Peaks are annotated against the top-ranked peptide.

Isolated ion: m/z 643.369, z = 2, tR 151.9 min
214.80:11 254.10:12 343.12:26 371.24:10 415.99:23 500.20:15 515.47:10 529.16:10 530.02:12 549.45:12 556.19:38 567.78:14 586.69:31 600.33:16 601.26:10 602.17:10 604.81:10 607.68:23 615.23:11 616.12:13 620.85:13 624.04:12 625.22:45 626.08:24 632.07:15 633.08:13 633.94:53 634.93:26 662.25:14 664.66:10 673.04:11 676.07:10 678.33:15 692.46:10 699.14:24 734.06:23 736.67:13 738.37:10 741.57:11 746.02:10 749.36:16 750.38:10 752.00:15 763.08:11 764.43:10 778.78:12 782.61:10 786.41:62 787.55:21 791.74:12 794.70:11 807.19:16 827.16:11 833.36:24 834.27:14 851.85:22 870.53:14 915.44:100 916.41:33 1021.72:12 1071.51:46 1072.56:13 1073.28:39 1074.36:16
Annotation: y_9 (915.44) | y_8 (786.41) | prec-H2O(2+) (633.94) | y_11 (1071.51) | y_9+i (916.41) | y_12(2+) (586.69) | a_4 (343.12) | y_8+i (787.55) | y_6 (600.33) | b_5 (500.20) | b_9 (870.53) | y_11+i (1072.56) | b_3-H2O (254.10) | b_4 (371.24)
Peptide: LTGVEGEALGIVK
Confidence: near certain
Modifications: none
Chemical formula: C57H100N14O19
Matched intensity: 37%
Bond coverage: 6 of 12

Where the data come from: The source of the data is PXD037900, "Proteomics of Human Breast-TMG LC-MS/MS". Conditions of this sample: organism: Homo sapiens; material: decellularized breast tissue extracellular matrix; method: nanoLC-MS/MS, LTQ-Orbitrap Elite. Proteins were digested with trypsin. The fragments were produced by CID. MS2 resolution: low (0.5 m/z tolerance).